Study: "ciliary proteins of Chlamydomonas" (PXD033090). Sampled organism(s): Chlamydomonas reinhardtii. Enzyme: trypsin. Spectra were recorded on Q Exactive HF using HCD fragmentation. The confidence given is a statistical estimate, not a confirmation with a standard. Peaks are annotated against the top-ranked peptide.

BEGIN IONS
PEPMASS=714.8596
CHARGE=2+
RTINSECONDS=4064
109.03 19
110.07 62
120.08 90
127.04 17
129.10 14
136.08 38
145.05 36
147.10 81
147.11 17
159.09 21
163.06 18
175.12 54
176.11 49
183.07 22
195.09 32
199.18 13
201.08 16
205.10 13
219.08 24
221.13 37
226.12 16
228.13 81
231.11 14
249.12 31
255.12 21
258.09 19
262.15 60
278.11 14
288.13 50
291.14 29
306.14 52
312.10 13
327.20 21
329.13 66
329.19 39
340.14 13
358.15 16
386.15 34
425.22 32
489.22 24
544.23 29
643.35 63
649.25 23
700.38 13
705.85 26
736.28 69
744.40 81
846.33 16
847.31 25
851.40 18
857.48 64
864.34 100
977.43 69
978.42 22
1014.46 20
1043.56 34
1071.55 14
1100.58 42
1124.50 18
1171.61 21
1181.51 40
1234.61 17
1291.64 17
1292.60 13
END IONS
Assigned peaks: 175.12: y1 +R, 643.35: y7, 744.40: y8 +T, 857.48: y9 +I, 1043.56: y10 +W, 1100.58: y11 +G, 1171.61: y12 +A, 258.09: b2 +C(+57.02)P, 329.13: b3 +A, 386.15: b4 +G, 329.19: y3-H2O, 358.15: a4, 705.85: prec-H2O++, 226.12: int(PAG), 159.09: Imm-W
Match: C(+57.02)PAGWITPAAGTAR 99%
Mods: carbamidomethylation on C1; Chemical formula: C62H97N19O18S; Monoisotopic mass: 1427.6980 Da; Mass error: +4.7 ppm; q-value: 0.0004; Source protein: Tyrosine-protein kinase ephrin type A/B receptor-like domain-containing protein (CHLRE_06g309900v5, A0A2K3DRK8); Residues: 625-638; Order not shown by the fragments: C1-P2, P8-A13
Likely also present: FTGFIQSC(+57.02)C(+57.02)PGR (2+, m/z 715.32): 249.12: b2, 306.14: b3, 489.22: y4, 649.25: y5, 736.28: y6, 864.34: y7, 977.43: y8, 1124.50: y9, 1181.51: y10